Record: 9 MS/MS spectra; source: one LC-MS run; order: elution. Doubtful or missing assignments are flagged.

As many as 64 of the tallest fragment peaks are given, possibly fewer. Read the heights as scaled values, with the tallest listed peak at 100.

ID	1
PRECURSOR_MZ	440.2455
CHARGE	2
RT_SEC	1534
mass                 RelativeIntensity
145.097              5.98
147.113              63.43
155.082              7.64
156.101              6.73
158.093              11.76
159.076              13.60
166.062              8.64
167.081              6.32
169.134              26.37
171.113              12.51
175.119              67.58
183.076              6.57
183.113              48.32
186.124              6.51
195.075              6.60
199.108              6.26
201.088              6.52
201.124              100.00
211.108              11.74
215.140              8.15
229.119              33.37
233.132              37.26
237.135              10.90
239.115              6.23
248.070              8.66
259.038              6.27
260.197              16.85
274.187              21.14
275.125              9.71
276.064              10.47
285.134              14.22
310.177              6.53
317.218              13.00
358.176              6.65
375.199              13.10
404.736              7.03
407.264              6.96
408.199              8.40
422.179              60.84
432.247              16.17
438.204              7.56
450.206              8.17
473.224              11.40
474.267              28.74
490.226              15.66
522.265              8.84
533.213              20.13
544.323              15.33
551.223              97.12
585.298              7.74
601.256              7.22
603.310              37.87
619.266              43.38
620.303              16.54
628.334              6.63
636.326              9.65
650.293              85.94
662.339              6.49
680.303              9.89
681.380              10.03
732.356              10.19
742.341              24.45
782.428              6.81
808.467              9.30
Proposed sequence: PTHHFIK [probable, 85%]; something unlisted [outside chance, 15%]
Theoretical neutral mass: 878.4763 Da | Precursor error: +0.2 ppm
Peak labels:
ion	m/z
y1	147.11
a2	171.11
b2	199.11
y2	260.20
y3	407.26
b4	473.22
y4	544.32
y5	681.38
y6	782.43

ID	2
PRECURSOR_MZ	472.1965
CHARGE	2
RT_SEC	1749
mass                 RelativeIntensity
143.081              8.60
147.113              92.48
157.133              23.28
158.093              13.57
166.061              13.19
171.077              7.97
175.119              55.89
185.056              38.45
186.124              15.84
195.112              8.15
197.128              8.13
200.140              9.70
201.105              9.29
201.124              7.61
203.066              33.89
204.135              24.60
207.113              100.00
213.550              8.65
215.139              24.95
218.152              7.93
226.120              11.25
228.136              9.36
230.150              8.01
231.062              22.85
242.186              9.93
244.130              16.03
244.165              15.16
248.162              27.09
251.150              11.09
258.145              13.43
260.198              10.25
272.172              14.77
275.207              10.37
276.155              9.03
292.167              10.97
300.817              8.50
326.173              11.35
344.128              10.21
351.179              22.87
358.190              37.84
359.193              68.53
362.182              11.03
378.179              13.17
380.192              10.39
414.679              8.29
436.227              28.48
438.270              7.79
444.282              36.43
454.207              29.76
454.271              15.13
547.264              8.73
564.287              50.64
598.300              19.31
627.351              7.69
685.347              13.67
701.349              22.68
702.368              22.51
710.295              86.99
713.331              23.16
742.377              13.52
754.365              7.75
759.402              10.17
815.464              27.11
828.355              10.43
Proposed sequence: DDDC(cam)YKK [secure, 99%]
Theoretical neutral mass: 942.3753 Da | Precursor error: +3.3 ppm | Protein match: Cytochrome P450 3A18 (Cyp3a18, Q64581)
Peak labels:
ion	m/z
y1	147.11
a2	203.07
b2	231.06
y2	275.21
y6^2+	414.68
y3	438.27
y4	598.30
y5	713.33
y6	828.36

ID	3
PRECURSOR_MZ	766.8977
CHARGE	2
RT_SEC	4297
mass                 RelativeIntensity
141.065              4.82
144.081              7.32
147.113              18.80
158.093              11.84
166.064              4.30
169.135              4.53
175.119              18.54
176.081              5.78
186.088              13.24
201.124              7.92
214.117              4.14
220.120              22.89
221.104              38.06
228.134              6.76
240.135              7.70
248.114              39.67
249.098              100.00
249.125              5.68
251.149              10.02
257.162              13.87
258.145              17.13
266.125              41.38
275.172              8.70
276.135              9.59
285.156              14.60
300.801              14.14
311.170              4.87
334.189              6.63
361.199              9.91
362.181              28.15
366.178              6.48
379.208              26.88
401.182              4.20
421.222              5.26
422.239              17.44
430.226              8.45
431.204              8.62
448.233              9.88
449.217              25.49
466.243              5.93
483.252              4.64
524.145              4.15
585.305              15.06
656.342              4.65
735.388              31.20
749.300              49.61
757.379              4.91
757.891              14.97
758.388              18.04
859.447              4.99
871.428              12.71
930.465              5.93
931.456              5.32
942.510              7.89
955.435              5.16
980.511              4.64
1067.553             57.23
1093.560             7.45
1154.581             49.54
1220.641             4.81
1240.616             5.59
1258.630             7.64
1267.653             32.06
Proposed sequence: QHLSPVNTAYFQK [secure, 99%]
Theoretical neutral mass: 1531.7783 Da | Precursor error: +1.6 ppm | Protein match: Alanine--glyoxylate aminotransferase 2, mitochondrial (Agxt2, Q64565)
Peak labels:
ion	m/z
y1	147.11
internal LS	201.12
internal VN	214.12
b2-H2O	248.11
b2-NH3	249.10
internal HL	251.15
y2-H2O	257.16
y2-NH3	258.15
b2	266.13
y2	275.17
internal FQ	276.14
internal PVN	311.17
b3-H2O	361.20
b3-NH3	362.18
b3	379.21
y3	422.24
b8-H2O^2+	430.23
b4-H2O	448.23
b4-NH3	449.22
b4	466.24
y4	585.31
y5	656.34
y6	757.38
parent-H2O^2+	757.89
parent-NH3^2+	758.39
b8-H2O	859.45
y7	871.43
b9-H2O	930.47
b9-NH3	931.46
y9	1067.55
b10-H2O	1093.56
y10	1154.58
b11-H2O	1240.62
b11	1258.63
y11	1267.65

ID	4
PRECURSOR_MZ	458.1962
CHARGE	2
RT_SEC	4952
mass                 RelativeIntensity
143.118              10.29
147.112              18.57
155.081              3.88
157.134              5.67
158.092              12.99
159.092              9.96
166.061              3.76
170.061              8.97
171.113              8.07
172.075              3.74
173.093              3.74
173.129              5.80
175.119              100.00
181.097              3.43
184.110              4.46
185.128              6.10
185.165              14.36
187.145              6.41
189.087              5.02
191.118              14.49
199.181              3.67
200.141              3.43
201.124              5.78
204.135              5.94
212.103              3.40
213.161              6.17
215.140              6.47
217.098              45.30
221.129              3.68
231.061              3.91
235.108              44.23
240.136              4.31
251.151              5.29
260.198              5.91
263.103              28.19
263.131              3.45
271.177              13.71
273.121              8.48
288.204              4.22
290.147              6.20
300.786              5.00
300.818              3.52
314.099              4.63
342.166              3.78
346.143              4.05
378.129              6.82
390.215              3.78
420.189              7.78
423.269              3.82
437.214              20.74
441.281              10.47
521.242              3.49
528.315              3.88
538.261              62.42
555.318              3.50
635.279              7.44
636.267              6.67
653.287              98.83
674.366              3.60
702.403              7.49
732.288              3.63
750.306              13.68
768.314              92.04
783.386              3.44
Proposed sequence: FDDTFDR [secure, 99%]
Theoretical neutral mass: 914.3770 Da | Precursor error: +0.9 ppm | Protein match: Carbonic anhydrase 3 (Ca3, P14141)
Peak labels:
ion	m/z
y1-NH3	158.09
y1	175.12
internal DD	231.06
a2	235.11
b2	263.10
y2-NH3	273.12
y2	290.15
b3	378.13
y3-NH3	420.19
y3	437.21
y4	538.26
y5-H2O	635.28
y5-NH3	636.27
y5	653.29
y6-H2O	750.31
y6	768.31

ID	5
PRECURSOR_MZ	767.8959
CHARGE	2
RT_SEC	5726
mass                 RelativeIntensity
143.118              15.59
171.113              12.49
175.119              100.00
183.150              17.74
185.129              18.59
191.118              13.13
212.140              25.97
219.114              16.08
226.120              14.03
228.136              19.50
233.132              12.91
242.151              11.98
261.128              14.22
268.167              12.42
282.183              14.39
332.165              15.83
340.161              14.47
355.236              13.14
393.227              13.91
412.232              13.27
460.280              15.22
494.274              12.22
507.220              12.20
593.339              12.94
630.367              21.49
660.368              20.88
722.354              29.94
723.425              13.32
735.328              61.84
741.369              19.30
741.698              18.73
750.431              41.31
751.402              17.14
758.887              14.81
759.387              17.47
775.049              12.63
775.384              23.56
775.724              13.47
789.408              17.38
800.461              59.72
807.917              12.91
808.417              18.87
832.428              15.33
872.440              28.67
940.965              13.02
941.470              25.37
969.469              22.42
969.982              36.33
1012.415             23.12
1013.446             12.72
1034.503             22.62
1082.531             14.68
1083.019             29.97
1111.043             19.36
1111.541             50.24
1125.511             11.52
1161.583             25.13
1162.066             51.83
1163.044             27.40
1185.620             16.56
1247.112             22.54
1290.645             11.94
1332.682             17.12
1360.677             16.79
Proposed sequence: no peptide assigned

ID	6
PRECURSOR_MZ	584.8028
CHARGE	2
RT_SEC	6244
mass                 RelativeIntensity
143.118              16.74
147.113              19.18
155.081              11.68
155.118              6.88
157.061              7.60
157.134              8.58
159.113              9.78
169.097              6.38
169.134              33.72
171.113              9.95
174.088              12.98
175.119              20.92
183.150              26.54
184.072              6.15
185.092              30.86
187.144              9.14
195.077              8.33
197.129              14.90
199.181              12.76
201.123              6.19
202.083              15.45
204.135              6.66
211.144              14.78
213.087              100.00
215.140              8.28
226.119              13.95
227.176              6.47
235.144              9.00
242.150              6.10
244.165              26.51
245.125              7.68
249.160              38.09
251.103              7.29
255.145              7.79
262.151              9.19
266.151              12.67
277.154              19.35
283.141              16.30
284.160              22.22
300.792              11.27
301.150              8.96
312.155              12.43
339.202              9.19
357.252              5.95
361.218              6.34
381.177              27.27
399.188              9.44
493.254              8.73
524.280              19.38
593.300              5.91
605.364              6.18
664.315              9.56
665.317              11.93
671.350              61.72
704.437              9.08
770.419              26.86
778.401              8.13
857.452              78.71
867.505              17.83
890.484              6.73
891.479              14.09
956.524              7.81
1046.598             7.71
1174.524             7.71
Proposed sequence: (+26)-EGVSVFYVSR [probable, 90%]
Theoretical neutral mass: 1167.5924 Da | Precursor error: -1.2 ppm | Protein match: Long-chain fatty acid transport protein 2 (Slc27a2, P97524)
Peak labels:
ion	m/z
y1	175.12
a2	185.09
b2-H2O	195.08
b2	213.09
y2-NH3	245.13
y2	262.15
a3	284.16
b3	312.16
y3	361.22
b4-H2O	381.18
b4	399.19
y4	524.28
y5	671.35
y6	770.42
y7	857.45
y8	956.52

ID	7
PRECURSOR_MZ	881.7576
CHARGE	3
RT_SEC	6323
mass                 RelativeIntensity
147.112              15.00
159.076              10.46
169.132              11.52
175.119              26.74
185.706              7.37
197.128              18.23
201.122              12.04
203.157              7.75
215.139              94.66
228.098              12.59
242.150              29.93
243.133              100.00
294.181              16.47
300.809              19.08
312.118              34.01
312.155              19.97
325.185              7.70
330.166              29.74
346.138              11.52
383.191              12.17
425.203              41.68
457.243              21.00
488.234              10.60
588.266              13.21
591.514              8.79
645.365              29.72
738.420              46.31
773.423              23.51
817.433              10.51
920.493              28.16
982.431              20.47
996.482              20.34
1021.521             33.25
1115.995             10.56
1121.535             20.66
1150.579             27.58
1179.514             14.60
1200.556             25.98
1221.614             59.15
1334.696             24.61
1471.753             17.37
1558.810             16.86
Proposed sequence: LESASYSSVC(cam)SHLAETFQGSQVVR via the M+1 peak [secure, 99%]
Theoretical neutral mass: 2641.2442 Da | Protein match: ATP-binding cassette sub-family C member 6 (Abcc6, O88269)
Peak labels:
ion	m/z
internal SA	159.08
y1	175.12
a2	215.14
b2	243.13
b3-H2O	312.16
b3	330.17
b4-H2O	383.19
b5	488.23
y6	645.37
y7	773.42
y8	920.49
y18^2+	996.48
y20^2+	1121.54
y10	1150.58
y22^2+	1200.56
y11	1221.61
y12	1334.70
y13	1471.75
y14	1558.81

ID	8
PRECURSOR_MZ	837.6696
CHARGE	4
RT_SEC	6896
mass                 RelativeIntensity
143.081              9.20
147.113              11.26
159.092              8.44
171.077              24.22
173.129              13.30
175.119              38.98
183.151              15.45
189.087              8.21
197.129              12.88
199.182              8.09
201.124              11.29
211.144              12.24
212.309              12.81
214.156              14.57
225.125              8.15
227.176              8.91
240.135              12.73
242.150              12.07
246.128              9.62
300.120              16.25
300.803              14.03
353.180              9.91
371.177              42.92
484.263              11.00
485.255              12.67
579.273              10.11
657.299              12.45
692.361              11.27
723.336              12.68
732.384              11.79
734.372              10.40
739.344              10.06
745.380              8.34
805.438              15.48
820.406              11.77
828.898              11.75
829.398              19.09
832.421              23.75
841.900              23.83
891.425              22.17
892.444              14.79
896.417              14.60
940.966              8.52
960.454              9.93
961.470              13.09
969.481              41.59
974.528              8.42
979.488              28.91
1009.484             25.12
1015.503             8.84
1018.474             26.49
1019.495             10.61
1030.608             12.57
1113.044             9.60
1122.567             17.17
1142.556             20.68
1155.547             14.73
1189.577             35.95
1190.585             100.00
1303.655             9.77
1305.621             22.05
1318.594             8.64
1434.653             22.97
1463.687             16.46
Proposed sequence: STEPC(cam)AHLLISSIGVVGTAEQNRSHSSSFFK via the M+1 peak [probable, 90%]
Theoretical neutral mass: 3345.6412 Da | Protein match: D-dopachrome decarboxylase (Ddt, P80254)
Peak labels:
ion	m/z
y1	147.11
b2-H2O	171.08
b2	189.09
b3-H2O	300.12
internal PC(cam)AHL	579.27
y15^2+	841.90
y16^2+	891.43
y17^2+	940.97
y18-H2O^2+	960.45
y18^2+	969.48
b9	1009.48
y21^2+	1113.04
b10	1122.57

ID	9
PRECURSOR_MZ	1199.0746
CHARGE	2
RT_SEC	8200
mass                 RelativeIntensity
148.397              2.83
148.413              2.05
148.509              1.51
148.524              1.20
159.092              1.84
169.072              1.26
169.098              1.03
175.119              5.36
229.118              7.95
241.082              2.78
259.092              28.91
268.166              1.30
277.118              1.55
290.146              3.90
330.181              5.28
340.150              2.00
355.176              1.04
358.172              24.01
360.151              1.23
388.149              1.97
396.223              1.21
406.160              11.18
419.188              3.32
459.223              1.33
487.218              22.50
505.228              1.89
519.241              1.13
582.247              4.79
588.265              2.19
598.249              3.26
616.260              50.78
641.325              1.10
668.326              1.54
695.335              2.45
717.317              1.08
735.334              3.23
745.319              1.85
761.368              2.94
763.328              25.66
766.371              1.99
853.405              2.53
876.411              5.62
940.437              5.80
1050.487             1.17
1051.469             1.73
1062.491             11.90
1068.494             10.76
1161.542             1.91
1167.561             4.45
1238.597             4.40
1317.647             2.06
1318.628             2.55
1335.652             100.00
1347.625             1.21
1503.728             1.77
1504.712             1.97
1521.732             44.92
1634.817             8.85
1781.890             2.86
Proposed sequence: EFVEE(-h2o)FIWPAVQSSALYEDR [probable, 85%]; something unlisted [outside chance, 15%]
Theoretical neutral mass: 2396.1325 Da | Precursor error: +0.9 ppm | Protein match: Argininosuccinate synthase (Ass1, P09034)
Peak labels:
ion	m/z
imm(W)	159.09
internal PA	169.10
y1	175.12
internal VE	229.12
internal EE(-h2o)	241.08
internal PAV	268.17
b2	277.12
y2	290.15
internal VEE(-h2o)	340.15
internal WPA	355.18
b3-H2O	358.17
internal EE(-h2o)F	388.15
internal PAVQ	396.22
y3	419.19
b4-H2O	487.22
b4	505.23
y4	582.25
a5	588.27
b5-H2O	598.25
b5	616.26
y12^2+	668.33
y5	695.34
a6	735.33
b6-H2O	745.32
y13^2+	761.37
b6	763.33
y6	766.37
y7	853.41
b7	876.41
y8	940.44
y9-H2O	1050.49
y9-NH3	1051.47
b8	1062.49
y9	1068.49
y10	1167.56
y11	1238.60
y12-H2O	1317.65
y12-NH3	1318.63
y12	1335.65
y13-H2O	1503.73
y13-NH3	1504.71
y13	1521.73
y14	1634.82
y15	1781.89

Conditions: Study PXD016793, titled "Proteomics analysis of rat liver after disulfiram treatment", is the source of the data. The specimen is from Rattus norvegicus. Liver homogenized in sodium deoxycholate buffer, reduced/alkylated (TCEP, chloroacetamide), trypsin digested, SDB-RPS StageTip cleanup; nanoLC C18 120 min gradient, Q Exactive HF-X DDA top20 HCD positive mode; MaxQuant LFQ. The sample: strain: Sprague-Dawley; material: liver; treatment: disulfiram; dose: 100 mg/kg body weight; medium: standard diet; time: 12 weeks. Peptides were produced with trypsin as the protease. How were the ions fragmented? By HCD.